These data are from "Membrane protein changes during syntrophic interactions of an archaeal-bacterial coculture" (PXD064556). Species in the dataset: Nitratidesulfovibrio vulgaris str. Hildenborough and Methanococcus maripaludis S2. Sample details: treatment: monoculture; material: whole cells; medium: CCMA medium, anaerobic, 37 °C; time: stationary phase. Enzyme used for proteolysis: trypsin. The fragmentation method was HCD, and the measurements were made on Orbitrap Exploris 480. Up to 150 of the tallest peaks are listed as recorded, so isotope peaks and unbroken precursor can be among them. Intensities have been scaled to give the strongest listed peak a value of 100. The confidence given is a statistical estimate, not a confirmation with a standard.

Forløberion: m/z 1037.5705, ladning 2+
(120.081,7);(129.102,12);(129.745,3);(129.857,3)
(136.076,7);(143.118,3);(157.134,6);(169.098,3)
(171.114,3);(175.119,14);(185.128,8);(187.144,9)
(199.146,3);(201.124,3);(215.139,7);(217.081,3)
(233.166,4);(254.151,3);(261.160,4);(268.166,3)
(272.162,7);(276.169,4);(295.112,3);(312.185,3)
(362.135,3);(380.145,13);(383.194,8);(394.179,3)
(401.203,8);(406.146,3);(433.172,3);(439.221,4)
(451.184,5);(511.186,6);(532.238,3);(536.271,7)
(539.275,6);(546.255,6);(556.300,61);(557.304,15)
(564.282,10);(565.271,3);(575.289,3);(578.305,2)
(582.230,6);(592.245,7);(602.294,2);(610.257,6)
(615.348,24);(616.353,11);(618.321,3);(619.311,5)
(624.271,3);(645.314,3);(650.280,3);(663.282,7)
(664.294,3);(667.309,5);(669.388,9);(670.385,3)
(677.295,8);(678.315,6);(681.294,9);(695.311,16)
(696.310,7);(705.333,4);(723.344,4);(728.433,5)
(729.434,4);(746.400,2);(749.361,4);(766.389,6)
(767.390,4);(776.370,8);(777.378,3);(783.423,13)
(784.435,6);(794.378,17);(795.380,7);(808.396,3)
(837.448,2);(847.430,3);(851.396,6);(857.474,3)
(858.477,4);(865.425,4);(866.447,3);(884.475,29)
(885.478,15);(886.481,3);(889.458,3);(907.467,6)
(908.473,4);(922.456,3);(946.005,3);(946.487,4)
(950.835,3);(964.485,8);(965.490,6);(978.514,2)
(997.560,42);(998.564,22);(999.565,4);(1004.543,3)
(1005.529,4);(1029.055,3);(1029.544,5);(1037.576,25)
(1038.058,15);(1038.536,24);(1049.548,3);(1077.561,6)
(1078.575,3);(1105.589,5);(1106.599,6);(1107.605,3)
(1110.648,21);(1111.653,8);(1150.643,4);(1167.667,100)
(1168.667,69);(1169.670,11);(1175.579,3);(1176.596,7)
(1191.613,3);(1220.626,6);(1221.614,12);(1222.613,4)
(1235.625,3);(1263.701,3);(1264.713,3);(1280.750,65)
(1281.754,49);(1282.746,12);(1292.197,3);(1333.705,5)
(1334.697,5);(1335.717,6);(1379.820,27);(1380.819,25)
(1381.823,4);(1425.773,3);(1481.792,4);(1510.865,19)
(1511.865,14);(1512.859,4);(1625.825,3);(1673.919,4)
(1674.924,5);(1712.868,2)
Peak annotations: 120.08 immonium F; 136.08 immonium Y; 143.12 int(LG-28); 157.13 a2; 171.11 int(LG); 175.12 y1; 185.13 b2; 187.14 int(IT-28); 201.12 int(LS); 215.14 int(IT); 217.08 int(SE); 254.15 b3-18; 272.16 b3; 295.11 int(YM); 362.14 int(SEY-18); 380.15 int(SEY); 383.19 b4-18; 394.18 int(YMV); 401.20 b4; 511.19 int(SEYM); 539.28 y4-17; 546.26 b5-18; 556.30 y4; 557.30 y4 iso1; 669.39 y5; 677.30 b6-18; 695.31 b6; 696.31 b6 iso1; 766.39 y6-17; 767.39 y6-17 iso1; 776.37 b7-18; 777.38 b7-18 iso1; 783.42 y6; 794.38 b7; 795.38 b7 iso1; 884.48 y7; 885.48 y7 iso1; 886.48 y7 iso2; 889.46 b8-18; 907.47 b8; 908.47 b8 iso1; 946.49 b9-18; 964.49 b9; 965.49 b9 iso1; 997.56 y8; 998.56 y8 iso1; 999.57 y8 iso2; 1029.06 precursor-17(2+); 1077.56 b10; 1110.65 y9; 1111.65 y9 iso1; 1150.64 y10-17; 1167.67 y10; 1168.67 y10 iso1; 1169.67 y10 iso2; 1280.75 y11; 1281.75 y11 iso1; 1282.75 y11 iso2; 1379.82 y12; 1380.82 y12 iso1; 1381.82 y12 iso2; 1510.87 y13; 1511.87 y13 iso1; 1512.86 y13 iso2; 1673.92 y14; 1674.92 y14 iso1
What it could be: {"ALSEYMVLGIITNIPFHR": "almost certain, 99%"}
Molecular formula: C96H152N24O25S
Theoretical neutral mass: 2073.1081 Da
Mass error: +8.8 ppm
Explained intensity: 68%
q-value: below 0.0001
Neutral mass: 2073.126 Da